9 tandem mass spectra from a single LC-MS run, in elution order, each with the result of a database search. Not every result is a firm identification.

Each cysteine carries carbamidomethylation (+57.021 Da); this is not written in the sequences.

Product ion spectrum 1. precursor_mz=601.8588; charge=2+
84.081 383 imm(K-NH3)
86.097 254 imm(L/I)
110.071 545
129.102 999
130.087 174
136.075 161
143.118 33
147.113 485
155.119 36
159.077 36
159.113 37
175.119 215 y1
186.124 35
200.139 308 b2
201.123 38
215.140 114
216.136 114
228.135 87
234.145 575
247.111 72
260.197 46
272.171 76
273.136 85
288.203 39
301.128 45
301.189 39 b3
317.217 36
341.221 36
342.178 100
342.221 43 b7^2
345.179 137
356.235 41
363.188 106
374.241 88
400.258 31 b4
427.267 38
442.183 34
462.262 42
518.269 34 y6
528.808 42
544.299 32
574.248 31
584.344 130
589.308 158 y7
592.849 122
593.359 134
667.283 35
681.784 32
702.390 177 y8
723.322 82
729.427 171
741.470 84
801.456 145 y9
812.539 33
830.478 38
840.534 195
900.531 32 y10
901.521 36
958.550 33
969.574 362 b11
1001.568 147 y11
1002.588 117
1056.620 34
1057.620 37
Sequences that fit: {"AKTVVIATGGAGR with an M+2 precursor": 0.98}

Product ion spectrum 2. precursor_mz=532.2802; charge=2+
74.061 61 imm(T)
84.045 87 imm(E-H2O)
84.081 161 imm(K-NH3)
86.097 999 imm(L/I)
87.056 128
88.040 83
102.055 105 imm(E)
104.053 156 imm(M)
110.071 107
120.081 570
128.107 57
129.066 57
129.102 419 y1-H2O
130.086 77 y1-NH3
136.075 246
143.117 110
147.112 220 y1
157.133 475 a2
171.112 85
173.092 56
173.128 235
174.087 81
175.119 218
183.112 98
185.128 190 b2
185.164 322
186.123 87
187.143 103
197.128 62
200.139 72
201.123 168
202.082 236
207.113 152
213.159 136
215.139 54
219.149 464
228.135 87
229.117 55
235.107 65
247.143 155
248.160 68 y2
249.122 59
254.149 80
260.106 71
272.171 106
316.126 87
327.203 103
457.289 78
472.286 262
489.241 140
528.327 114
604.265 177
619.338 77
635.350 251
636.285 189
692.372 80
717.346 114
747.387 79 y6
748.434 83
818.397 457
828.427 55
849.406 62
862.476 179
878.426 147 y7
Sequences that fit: {"AIMQEIETK with an M+1 precursor": 0.80, "NSNIYPLSR": 0.10}
The evidence is split between these peptides.

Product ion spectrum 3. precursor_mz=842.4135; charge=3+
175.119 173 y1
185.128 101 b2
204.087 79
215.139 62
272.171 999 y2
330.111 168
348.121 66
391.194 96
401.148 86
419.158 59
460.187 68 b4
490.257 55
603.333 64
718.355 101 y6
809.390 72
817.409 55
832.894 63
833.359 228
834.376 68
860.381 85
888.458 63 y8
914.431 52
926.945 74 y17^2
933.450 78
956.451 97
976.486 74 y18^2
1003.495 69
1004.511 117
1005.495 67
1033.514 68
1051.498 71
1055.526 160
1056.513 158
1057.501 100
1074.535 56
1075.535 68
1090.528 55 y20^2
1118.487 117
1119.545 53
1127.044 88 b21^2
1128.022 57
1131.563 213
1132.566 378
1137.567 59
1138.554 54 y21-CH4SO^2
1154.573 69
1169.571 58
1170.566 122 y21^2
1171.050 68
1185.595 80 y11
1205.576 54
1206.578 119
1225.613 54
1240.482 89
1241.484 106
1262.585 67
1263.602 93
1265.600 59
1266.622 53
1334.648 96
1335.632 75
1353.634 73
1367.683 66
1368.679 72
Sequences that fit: {"IACDLVDEGHKTPAEAVAM(ox)IDPR with an M+1 precursor": 0.99}

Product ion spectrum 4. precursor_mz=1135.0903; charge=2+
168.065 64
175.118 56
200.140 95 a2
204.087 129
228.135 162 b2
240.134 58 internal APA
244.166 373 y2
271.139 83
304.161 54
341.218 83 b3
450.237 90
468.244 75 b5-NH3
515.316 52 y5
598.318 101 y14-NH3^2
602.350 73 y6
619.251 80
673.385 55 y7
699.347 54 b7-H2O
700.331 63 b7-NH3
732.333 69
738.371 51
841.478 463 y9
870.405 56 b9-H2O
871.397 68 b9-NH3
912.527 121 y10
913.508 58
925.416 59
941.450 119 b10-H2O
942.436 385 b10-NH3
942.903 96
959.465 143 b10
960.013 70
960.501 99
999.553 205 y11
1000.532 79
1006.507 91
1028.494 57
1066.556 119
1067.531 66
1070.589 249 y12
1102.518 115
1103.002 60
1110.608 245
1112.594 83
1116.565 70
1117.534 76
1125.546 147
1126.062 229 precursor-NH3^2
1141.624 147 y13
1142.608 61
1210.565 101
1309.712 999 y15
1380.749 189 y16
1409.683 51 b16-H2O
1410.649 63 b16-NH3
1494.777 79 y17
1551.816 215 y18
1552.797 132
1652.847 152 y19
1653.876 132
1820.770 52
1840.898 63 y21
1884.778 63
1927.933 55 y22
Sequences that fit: {"QVLSGMTGNAPAAASAPAASTGIPK with an M+1 precursor": 0.99}

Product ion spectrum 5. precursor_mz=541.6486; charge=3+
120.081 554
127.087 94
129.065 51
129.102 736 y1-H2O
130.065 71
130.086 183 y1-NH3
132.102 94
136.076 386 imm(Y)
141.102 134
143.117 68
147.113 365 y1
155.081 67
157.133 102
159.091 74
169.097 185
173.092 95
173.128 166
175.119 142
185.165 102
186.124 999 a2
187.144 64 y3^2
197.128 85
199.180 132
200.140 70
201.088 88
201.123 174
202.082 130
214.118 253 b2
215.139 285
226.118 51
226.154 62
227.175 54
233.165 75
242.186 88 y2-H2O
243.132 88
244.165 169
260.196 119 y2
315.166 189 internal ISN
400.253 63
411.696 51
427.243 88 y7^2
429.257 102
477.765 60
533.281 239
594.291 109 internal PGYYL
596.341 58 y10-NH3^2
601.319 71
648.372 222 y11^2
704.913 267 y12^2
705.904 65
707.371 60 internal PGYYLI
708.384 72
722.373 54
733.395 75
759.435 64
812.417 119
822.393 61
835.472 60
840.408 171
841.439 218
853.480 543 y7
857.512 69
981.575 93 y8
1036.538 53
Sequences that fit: {"NVISNLKPGYYLIK with an M+1 precursor": 0.99}

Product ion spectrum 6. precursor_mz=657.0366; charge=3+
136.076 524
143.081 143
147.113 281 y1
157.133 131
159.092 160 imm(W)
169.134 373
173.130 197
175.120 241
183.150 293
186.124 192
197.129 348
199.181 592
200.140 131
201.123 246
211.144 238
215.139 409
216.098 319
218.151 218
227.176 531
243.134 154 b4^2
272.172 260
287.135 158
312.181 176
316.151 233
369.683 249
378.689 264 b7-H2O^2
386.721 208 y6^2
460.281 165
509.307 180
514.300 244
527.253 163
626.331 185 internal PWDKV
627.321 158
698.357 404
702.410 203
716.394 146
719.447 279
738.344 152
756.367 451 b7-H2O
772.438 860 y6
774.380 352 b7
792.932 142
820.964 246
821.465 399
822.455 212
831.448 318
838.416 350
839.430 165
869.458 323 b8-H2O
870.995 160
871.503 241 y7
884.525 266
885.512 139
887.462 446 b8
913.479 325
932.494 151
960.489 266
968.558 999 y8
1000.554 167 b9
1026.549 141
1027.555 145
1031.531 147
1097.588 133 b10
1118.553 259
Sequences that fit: {"HFSISTTLIPVPWDKVK with an M+1 precursor": 0.90}

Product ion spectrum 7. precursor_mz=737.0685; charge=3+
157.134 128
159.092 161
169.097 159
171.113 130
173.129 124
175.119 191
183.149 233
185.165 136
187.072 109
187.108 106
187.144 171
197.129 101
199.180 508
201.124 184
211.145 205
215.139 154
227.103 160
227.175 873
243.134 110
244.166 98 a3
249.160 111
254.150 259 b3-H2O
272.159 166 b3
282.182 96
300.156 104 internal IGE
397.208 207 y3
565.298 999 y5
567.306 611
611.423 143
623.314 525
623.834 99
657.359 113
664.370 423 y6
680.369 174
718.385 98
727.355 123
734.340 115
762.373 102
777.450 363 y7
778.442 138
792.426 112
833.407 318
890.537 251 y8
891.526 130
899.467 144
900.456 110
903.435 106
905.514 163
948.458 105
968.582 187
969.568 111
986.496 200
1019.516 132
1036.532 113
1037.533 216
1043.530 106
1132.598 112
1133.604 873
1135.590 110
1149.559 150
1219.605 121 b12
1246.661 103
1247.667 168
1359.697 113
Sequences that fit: {"GTIIGEGITFDDVLLVPAYSK with an M+1 precursor": 0.90}

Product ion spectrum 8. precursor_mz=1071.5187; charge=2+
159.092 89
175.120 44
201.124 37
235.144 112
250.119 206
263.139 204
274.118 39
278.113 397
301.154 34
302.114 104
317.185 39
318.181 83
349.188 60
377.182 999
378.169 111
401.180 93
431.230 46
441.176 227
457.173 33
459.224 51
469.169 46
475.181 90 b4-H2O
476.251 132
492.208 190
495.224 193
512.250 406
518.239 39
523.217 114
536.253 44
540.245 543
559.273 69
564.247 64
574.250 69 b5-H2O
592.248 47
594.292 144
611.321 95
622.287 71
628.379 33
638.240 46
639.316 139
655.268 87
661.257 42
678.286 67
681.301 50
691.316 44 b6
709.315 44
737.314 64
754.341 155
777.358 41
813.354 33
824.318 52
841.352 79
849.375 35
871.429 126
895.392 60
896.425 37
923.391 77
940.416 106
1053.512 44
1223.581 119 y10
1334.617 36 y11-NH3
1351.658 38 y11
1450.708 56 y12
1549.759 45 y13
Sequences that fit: {"EDFTVVVQPFFENVDMPK with an M+1 precursor": 0.50, "HDSVTVSGNRWYRHSQGR": 0.20}
The evidence is split between these peptides.

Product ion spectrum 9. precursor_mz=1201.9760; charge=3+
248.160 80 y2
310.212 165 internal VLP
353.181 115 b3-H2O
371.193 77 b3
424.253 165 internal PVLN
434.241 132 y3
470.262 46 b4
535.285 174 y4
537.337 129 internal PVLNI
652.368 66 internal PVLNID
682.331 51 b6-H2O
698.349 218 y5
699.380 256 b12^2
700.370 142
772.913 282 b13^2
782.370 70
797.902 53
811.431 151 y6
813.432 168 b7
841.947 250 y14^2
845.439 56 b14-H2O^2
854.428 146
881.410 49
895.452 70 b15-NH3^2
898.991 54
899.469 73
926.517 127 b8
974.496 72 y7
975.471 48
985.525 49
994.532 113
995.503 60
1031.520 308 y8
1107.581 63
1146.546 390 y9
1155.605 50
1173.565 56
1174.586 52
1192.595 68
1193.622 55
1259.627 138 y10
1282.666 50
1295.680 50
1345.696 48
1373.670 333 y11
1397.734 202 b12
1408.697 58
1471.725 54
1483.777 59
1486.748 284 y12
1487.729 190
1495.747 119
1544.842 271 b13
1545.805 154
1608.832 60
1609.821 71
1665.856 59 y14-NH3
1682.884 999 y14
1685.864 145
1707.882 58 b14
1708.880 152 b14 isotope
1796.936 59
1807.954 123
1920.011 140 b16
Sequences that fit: {"EIQVTELLDKLDFYVLPVLNIDGYIYTWTK with an M+2 precursor": 0.99}
Organism: Homo sapiens

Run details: Proteins were proteolysed with trypsin.